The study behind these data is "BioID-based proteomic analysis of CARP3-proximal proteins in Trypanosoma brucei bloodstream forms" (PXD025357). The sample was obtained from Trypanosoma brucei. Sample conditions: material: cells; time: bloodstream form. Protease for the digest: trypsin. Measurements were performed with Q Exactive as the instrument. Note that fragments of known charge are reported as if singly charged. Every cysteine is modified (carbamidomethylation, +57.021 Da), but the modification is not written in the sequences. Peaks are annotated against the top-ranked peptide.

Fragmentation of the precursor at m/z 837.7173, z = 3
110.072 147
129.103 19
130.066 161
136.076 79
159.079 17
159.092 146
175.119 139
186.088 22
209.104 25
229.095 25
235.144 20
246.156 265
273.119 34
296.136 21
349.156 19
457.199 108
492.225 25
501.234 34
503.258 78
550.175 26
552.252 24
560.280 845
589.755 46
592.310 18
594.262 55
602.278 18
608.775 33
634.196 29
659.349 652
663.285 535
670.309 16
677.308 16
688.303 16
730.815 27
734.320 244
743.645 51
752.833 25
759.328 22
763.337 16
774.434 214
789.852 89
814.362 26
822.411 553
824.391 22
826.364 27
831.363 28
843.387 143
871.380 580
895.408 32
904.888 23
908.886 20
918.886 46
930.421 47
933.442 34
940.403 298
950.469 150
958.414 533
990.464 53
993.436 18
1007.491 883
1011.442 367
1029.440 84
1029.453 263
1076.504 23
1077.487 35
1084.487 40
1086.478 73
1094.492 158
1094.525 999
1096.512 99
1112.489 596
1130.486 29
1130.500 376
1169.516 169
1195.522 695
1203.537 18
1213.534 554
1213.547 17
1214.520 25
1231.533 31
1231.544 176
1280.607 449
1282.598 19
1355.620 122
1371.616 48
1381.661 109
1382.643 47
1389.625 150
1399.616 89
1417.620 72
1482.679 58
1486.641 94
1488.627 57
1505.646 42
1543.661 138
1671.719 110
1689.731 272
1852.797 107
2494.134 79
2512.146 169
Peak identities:
175.119	y1
246.156	y2
503.258	y5
560.280	y6
659.349	y7
822.411	y8
950.469	y9
1007.491	y10
1094.525	y11
1280.607	y12
1381.661	y13
229.095	b2
933.442	y9-NH3
990.464	y10-NH3
1076.504	y11-H2O
1077.487	y11-NH3
940.403	b8-NH3
1011.442	b9-NH3
1112.489	b10-NH3
1213.534	b11-NH3
1399.616	b12-NH3
1486.641	b13-NH3
1543.661	b14-NH3
1671.719	b15-NH3
186.088	internal-NA
209.104	internal-AH
273.119	internal-SGQ
296.136	internal-AHS
110.072	imm(H)
136.076	imm(Y)
159.092	imm(W)
Peptide matches:
1) NNYRNAHSATTWSGQYVGGAEAR with an M+1 precursor - 90%
PTMs: none
Matched intensity: 54%
Bond coverage: 12 of 22
Observed mass: 2510.130 Da (M+1 peak)